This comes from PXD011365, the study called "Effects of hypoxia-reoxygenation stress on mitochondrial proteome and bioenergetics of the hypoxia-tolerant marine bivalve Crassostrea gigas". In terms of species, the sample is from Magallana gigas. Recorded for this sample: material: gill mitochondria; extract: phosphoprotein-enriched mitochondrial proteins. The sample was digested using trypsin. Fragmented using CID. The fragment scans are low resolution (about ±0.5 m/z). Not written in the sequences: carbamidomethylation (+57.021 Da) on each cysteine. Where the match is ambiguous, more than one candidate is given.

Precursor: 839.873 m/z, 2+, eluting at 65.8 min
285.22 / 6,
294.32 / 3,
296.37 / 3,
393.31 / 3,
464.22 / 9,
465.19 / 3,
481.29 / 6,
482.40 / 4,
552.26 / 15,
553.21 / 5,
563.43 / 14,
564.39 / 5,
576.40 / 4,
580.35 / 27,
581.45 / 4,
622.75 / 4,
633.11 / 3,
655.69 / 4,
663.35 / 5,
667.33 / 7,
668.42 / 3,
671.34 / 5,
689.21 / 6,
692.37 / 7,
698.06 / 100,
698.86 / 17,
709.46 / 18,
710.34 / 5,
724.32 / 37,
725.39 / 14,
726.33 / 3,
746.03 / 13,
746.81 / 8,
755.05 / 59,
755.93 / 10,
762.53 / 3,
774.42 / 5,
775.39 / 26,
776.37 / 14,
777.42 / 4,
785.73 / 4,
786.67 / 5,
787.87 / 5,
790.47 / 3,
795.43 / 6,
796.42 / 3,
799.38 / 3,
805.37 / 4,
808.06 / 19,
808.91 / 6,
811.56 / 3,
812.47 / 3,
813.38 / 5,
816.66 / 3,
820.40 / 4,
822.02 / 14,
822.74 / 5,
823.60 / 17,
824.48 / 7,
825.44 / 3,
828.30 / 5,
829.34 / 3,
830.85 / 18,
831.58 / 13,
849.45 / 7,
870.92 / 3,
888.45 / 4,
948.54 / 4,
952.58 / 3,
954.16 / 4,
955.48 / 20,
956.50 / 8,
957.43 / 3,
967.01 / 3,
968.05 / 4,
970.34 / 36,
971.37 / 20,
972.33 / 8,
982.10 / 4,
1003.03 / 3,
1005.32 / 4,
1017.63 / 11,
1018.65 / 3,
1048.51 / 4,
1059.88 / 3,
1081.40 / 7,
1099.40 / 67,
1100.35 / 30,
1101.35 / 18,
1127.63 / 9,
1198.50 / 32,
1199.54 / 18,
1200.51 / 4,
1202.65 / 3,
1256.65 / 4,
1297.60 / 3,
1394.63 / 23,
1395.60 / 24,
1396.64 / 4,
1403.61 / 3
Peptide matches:
1) VANPVVEMDGDEM(ox)TR (confidence 0.99)
PTMs: oxidation on M13; Chemical formula: C67H111N19O27S2; Theoretical neutral mass: 1677.7338 Da; Intensity explained: 64%; Neutral mass: 1677.731 Da; Residues whose order the peaks leave open: V1-A2, M8-D9, T14-R15
Identified fragments: {"285.22": "b(3)", "464.22": "b(5)-17", "465.19": "b(5)-17 isotope", "481.29": "b(5)", "552.26": "y(4)", "553.21": "y(4) isotope", "563.43": "b(6)-17", "564.39": "b(6)-17 isotope", "580.35": "b(6)", "581.45": "b(6) isotope", "667.33": "y(5)", "668.42": "y(5) isotope", "692.37": "b(7)-17", "698.06": "y(12)^2+", "709.46": "b(7)", "710.34": "b(7) isotope", "724.32": "y(6)", "725.39": "y(6) isotope", "746.03": "y(13)-18^2+", "755.05": "y(13)^2+", "830.85": "precursor-18^2+", "955.48": "b(9)", "956.50": "b(9) isotope", "970.34": "y(8)", "971.37": "y(8) isotope", "1081.40": "y(9)-18", "1099.40": "y(9)", "1100.35": "y(9) isotope", "1127.63": "b(11)", "1198.50": "y(10)", "1199.54": "y(10) isotope", "1256.65": "b(12)", "1297.60": "y(11)", "1394.63": "y(12)", "1395.60": "y(12) isotope", "1403.61": "b(13)"}